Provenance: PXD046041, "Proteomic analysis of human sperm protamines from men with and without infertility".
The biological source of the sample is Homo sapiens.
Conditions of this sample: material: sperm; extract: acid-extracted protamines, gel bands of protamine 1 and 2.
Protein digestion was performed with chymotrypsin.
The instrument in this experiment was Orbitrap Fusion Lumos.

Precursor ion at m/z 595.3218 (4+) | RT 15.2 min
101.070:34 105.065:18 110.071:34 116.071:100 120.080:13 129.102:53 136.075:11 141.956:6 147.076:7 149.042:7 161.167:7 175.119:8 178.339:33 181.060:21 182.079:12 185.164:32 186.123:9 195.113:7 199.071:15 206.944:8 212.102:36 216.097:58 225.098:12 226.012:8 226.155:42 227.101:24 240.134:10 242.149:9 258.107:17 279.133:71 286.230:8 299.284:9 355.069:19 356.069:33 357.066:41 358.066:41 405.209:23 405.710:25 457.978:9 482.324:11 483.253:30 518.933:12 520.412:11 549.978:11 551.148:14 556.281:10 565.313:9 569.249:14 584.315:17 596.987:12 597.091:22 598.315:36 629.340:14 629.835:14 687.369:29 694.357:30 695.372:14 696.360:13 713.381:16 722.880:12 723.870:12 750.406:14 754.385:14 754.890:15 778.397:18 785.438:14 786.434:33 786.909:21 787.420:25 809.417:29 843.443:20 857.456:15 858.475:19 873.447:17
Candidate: SQTEKLVAGKSQIQAPNPKQEP (probable)
PTMs: none
Molecular formula: C102H172N30O35
Calculated monoisotopic mass: 2377.2601 Da
Precursor error: -0.9 ppm
Backbone bonds with an ion: 9 of 21
Protein: Semenogelin-1 (SEMG1, P04279)
Protein positions: 376-397
Protein's organism: Homo sapiens
Annotated peaks: 101.070 Q immonium, 116.071 y1, 199.071 b2-NH3, 216.097 b2, 227.101 y2-H2O, 279.133 b5-NH3^2+, 405.209 y7^2+, 483.253 y4-H2O, 556.281 b5-H2O, 565.313 b11^2+, 598.315 y5, 629.340 b12^2+, 687.369 b6, 694.357 y6-H2O, 785.438 b15^2+, 786.434 b7, 809.417 y7, 857.456 b8